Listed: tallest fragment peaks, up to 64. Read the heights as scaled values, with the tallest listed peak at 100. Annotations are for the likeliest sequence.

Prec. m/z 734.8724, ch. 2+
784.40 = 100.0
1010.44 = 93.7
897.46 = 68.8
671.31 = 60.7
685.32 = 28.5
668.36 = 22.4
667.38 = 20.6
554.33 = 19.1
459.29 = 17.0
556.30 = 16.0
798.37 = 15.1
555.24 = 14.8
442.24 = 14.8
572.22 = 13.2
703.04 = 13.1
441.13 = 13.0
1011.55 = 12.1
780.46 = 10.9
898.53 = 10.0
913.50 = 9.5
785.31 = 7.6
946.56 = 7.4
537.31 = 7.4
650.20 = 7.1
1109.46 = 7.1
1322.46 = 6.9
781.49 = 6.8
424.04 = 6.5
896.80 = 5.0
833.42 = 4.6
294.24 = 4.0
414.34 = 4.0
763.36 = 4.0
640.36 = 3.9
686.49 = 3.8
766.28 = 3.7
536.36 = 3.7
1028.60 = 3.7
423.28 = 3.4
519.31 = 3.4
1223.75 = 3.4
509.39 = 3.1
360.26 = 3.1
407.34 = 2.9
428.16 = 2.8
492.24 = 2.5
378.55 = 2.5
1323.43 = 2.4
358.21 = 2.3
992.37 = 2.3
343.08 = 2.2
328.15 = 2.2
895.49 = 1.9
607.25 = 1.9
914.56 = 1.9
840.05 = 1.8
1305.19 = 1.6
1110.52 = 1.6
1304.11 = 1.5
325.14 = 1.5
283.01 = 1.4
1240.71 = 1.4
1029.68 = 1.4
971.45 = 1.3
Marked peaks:
- 294.24: y2
- 343.08: b4-NH3
- 360.26: b4
- 423.28: y3-H2O
- 424.04: y3-NH3
- 441.13: y3 or b5-H2O
- 442.24: b5-NH3
- 459.29: b5
- 554.33: b6-H2O
- 556.30: y4
- 572.22: b6
- 667.38: b7-H2O
- 668.36: b7-NH3
- 671.31: y5
- 685.32: b7
- 686.49: b7 13C
- 766.28: y6-H2O
- 780.46: b8-H2O
- 784.40: y6
- 785.31: y6 13C
- 798.37: b8
- 895.49: b9-H2O
- 897.46: y7
- 898.53: y7 13C
- 913.50: b9
- 914.56: b9 13C
- 992.37: y8-H2O
- 1010.44: y8
- 1028.60: b10
- 1029.68: b10 13C
- 1109.46: y9
- 1110.52: y9 13C
- 1223.75: y10
- 1322.46: b12
- 1323.43: b12 13C
Sequence: TGSNVLIIDDFM[+15.9949]K (0.99)
Modified residues: oxidation on M12
Explained intensity: 82%
Cleavages seen: 10 of 12
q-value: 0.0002
Protein's organism: Bacillus subtilis

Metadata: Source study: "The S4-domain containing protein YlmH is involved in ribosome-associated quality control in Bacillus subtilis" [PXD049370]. Taxon: Bacillus subtilis subsp. subtilis str. 168. Recorded for this sample: strain: 168; material: cells; medium: LB; extract: anti-FLAG affinity pull-down, in-gel tryptic digest. Digestion: trypsin. The mass spectrometer was Q Exactive Plus. Low-resolution MS/MS; allow 0.5 m/z on fragment masses.